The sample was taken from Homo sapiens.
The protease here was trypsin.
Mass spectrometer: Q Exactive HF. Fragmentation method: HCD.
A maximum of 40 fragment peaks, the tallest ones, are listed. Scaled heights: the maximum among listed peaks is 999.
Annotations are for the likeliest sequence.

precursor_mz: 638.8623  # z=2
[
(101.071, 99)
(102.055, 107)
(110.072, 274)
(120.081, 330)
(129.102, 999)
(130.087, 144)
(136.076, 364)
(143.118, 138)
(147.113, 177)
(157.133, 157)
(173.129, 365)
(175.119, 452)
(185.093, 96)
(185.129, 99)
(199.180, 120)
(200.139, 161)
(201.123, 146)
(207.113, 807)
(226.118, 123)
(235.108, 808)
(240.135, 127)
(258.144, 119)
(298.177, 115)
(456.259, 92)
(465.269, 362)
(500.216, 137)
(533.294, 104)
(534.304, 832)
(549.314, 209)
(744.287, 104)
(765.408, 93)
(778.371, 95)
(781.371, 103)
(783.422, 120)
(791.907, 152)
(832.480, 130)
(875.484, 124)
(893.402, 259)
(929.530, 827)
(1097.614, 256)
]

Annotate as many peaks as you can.
y(1) = 147.113; y(4) = 533.294; y(7) = 832.480; y(8) = 929.530; y(8)++ = 465.269; b(2) = 235.108; y(1)-H2O = 129.102; y(1)-NH3 = 130.087; y(2)-H2O = 258.144; y(8)-H2O++ = 456.259; a(2) = 207.113; int(IPS) = 298.177; imm(E) = 102.055; imm(F) = 120.081

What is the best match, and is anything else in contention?
SFIPSLVEKEK
ID confidence: 0.99